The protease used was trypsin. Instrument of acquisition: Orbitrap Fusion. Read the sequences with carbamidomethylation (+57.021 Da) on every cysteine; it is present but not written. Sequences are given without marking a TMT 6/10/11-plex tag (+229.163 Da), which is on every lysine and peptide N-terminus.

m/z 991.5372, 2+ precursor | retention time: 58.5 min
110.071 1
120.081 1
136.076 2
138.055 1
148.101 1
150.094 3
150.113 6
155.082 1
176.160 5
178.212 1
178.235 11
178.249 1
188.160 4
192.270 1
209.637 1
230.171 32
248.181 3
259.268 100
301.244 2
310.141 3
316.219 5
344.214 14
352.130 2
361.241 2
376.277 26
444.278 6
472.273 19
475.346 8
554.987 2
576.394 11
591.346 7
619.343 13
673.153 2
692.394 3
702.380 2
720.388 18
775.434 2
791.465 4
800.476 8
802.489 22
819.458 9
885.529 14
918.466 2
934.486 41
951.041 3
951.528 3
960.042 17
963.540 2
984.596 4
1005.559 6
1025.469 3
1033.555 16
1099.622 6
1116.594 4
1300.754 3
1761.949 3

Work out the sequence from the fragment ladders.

Given a precursor m/z of 991.5372 and a charge of 2+, the neutral mass equals 1981.060 Da.

y ladder, read from the C-terminal end, beginning with water plus a proton (19.018):
y1 376.277: +357.259 = K(+229.16)
y2 475.346: +99.069 = V
y3 576.394: +101.048 = T
y5 802.489: +226.095 = a gap consistent with E + P
Spacing between the final y ion and MH+: 1179.58 = an unresolved gap

Start at 1.007 (a proton) and follow the b series from the N-terminus:
b1 344.214: +343.207 = N with the terminal +229.16
b2 472.273: +128.059 = Q
b3 619.343: +147.070 = F
b4 720.388: +101.045 = T
b5 819.458: +99.070 = V
b6 934.486: +115.028 = D
b7 1033.555: +99.069 = V

Between the cleavages of b 1033.555 and y 802.489, by the precursor mass: 147.03 = M(+15.99)

Partial sequence: NQFTVDVM[+15.9949](226.095 Da)TVK.

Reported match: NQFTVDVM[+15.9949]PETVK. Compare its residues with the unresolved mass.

226.095 Da is PE, whose residues add up to 226.095.
Its calculated mass is 1981.060 Da, and the precursor gives 1981.060.

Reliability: 99%
Fragment ions:
y1 376.277
y2 475.346
y3 576.394
y5 802.489
b1 344.214
b2 472.273
b3 619.343
b4 720.388
b5 819.458
b6 934.486
b7 1033.555
y6-CH4SO 885.529
y7-CH4SO 984.596
y8-CH4SO 1099.622
b4-H2O 702.380
b8-CH4SO 1116.594
a1 316.219
a2 444.278
a3 591.346
a4 692.394
a5 791.465
a7 1005.559
F immonium 120.081
tag ion 230.171